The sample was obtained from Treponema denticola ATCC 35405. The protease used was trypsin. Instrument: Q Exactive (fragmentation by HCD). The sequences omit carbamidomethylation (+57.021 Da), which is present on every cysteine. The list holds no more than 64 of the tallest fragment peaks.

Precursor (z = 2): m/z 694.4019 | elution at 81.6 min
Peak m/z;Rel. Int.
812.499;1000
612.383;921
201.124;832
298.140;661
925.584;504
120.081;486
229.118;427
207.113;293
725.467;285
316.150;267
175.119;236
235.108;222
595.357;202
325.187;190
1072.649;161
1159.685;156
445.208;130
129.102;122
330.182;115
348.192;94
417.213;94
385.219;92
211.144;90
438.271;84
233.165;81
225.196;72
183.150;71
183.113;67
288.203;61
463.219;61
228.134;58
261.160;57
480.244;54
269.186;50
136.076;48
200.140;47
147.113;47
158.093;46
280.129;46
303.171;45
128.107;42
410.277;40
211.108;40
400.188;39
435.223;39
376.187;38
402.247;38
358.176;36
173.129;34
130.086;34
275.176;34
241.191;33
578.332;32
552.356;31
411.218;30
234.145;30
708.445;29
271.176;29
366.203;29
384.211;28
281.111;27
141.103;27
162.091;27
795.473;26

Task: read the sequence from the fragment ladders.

Precursor: m/z 694.4019; charge: 2+; neutral mass: 1386.789 Da.

We read the y series from the C-terminus, starting from water plus a proton (19.018):
y1 175.119: +156.101 = R
y2 288.203: +113.084 = L/I
y3 402.247: +114.044 = N
y5 612.383: +210.136 = a gap consistent with L/I + P
y6 725.467: +113.084 = L/I
y7 812.499: +87.032 = S
y8 925.584: +113.085 = L/I
y9 1072.649: +147.065 = F
y10 1159.685: +87.036 = S
Gap between the last y ion and the whole peptide (MH+): 228.11 = a gap consistent with D + L/I, or E + V, or M + P

b series | from N-terminus | start H+ (1.007):
b2 229.118: +228.111 = a gap consistent with D + L/I, or E + V, or M + P
b3 316.150: +87.032 = S
b4 463.219: +147.069 = F

What the steps support is <228.111>SFLSL<210.136>NLR; they leave the rest open. L is written for L/I.

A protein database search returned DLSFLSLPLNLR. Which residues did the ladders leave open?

228.111 = DL (calculated 228.111)
210.136 = PL (calculated 210.137)
Whole peptide: calculated 1386.787 Da, measured 1386.789.

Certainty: 99%
Ion assignments:
| m/z | ion |
|---|---|
| 120.081 | F immonium |
| 158.093 | y1-17 |
| 175.119 | y1 |
| 183.150 | LP-28 internal |
| 200.140 | LN-28 internal |
| 201.124 | a2 |
| 207.113 | SF-28 internal |
| 211.108 | b2-18 |
| 211.144 | LP internal |
| 228.134 | LN internal |
| 229.118 | b2 |
| 233.165 | FL-28 internal |
| 235.108 | SF internal |
| 261.160 | FL internal |
| 271.176 | y2-17 |
| 288.203 | y2 |
| 298.140 | b3-18 |
| 316.150 | b3 |
| 325.187 | PLN internal |
| 330.182 | LSF-18 internal |
| 348.192 | LSF internal |
| 385.219 | y3-17 |
| 402.247 | y3 |
| 435.223 | a4 |
| 438.271 | LPLN internal |
| 445.208 | b4-18 |
| 463.219 | b4 |
| 595.357 | y5-17 |
| 612.383 | y5 |
| 708.445 | y6-17 |
| 725.467 | y6 |
| 795.473 | y7-17 |
| 812.499 | y7 |
| 925.584 | y8 |
| 1072.649 | y9 |
| 1159.685 | y10 |